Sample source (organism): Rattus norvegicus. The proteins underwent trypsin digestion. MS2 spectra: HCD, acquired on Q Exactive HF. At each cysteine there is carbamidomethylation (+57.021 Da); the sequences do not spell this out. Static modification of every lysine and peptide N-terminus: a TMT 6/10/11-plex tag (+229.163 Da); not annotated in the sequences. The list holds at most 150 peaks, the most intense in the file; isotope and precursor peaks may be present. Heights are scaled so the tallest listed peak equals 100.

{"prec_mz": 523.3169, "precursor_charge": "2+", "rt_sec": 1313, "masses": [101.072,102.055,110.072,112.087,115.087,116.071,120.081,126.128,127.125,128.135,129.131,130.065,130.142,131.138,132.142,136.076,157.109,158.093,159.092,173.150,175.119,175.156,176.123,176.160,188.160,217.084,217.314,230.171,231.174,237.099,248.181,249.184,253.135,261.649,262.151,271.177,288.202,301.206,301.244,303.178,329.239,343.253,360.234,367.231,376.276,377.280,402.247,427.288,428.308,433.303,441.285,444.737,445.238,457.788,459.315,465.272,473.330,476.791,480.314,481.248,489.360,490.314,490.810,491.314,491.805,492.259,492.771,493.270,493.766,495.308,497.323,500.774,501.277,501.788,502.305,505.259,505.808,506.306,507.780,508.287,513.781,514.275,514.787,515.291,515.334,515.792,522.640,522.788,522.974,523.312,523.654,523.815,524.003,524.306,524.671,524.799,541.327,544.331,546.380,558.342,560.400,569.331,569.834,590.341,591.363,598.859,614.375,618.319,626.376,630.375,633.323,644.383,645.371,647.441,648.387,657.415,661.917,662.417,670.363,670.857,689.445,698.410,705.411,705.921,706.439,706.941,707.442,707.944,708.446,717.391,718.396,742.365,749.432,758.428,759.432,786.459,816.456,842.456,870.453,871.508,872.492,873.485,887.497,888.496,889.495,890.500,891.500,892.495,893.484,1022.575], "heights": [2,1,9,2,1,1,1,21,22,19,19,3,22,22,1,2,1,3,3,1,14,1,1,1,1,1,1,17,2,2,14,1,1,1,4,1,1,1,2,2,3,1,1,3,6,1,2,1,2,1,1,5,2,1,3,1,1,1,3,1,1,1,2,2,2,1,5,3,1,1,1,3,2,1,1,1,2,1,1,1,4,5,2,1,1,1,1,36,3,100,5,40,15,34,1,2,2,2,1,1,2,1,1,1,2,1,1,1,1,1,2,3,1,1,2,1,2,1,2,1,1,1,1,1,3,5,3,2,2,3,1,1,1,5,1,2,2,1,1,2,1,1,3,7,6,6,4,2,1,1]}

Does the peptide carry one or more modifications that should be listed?
None to report.

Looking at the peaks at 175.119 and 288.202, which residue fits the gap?
A difference of 113.083 is observed; it matches leucine or isoleucine (L/I), residue mass 113.084.

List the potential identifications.
1. VVSENLR	0.99

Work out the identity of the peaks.
175.119,y1
288.202,y2
402.247,y3
618.319,y5
717.391,y6
329.239,b1
428.308,b2
515.334,b3
644.383,b4
758.428,b5
871.508,b6
157.109,y1-18
158.093,y1-17
271.177,y2-17
497.323,b3-18
626.376,b4-18
301.244,a1
523.312,precursor^2+
102.055,immonium E
112.087,immonium R-17
230.171,whole tag
126.128,reporter
127.125,reporter
128.135,reporter
129.131,reporter
130.142,reporter
131.138,reporter
132.142,reporter isotope
176.123,y1 isotope
231.174,whole tag isotope
523.815,precursor^2+ isotope
718.396,y6 isotope
759.432,b5 isotope

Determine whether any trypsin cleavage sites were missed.
Zero.

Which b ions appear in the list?
b1, b2, b3, b4, b5 and b6.

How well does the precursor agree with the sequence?
The calculated value is m/z 523.3138, and the resulting error is +5.9 ppm.

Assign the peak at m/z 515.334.
The ion b3 accounts for m/z 515.334: the first 3 residues (VVS), charge 1+.